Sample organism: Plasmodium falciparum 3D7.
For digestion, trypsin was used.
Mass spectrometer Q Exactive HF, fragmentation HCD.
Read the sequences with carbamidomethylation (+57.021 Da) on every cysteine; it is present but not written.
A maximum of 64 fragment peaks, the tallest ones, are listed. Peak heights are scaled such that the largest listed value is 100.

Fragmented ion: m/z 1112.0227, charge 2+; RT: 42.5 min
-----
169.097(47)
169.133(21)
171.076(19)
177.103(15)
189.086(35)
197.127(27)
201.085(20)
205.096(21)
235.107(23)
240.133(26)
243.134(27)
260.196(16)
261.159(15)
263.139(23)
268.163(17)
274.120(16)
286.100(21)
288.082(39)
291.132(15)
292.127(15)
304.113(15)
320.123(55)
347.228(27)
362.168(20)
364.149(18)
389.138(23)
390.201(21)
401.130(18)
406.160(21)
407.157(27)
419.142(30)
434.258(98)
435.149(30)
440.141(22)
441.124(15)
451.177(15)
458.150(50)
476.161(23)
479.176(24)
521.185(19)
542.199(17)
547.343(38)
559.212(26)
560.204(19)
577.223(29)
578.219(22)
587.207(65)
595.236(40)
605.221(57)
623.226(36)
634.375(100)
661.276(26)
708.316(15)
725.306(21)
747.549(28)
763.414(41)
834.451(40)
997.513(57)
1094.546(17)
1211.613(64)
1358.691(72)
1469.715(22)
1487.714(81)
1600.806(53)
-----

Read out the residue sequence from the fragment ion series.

With a charge of 2+, the precursor at m/z 1112.0227 amounts to 2222.031 Da as a neutral molecule.

y series, reading in from the C-terminus, initial value water plus a proton (19.018):
y2 260.196: +241.178 = maybe K + L/I; order not shown
y3 347.228: +87.032 = S
y4 434.258: +87.030 = S
y5 547.343: +113.085 = L/I
y6 634.375: +87.032 = S
y7 763.414: +129.039 = E
y8 834.451: +71.037 = A
y9 997.513: +163.062 = Y
y11 1211.613: +214.100 = maybe D + V; order not shown
y12 1358.691: +147.078 = F
y13 1487.714: +129.023 = E
y14 1600.806: +113.092 = L/I
The last y ion falls 622.23 short of MH+, which corresponds to a gap of unknown composition

The b ladder begins at 1.007 (a proton) and is read from the N-terminus:
b2 189.086: +188.079 = maybe G + M, or S + T; order not shown
b3 304.113: +115.027 = D
b4 419.142: +115.029 = D
b5 476.161: +57.019 = G
b6 623.226: +147.065 = F

These steps get as far as <gap 188.079>DDGFLEF<gap 214.100>YAESLSS<gap 241.178>, leaving the gaps open. Leu and Ile weigh the same, so both are written L.

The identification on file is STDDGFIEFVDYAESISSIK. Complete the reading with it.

188.079 = ST (calculated 188.080)
214.100 = VD (calculated 214.095)
241.178 = IK (calculated 241.179)
The whole peptide comes to 2222.027 Da, against 2222.031 measured.

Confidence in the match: 99%
Identified fragments:
634.375: y6
434.258: y4
1487.714: y13
1358.691: y12
1211.613: y11
997.513: y9
605.221: b6-H2O
320.123: int. DGF
1600.806: y14
458.150: b5-H2O
763.414: y7
834.451: y8
595.236: a6
288.082: int. DDG
547.343: y5
623.226: b6
189.086: b2
435.149: int. DDGF
419.142: b4
243.134: int. IE
347.228: y3
479.176: int. DYAE
235.107: int. YA
476.161: b5
1469.715: y13-H2O
286.100: b3-H2O
390.201: int. FIE
205.096: int. GF
362.168: int. FVD
201.085: int. AE
171.076: b2-H2O
364.149: int. YAE
401.130: b4-H2O
1094.546: y10-H2O
260.196: y2
304.113: b3
177.103: int. GF-CO
451.177: int. YAES
261.159: int. FI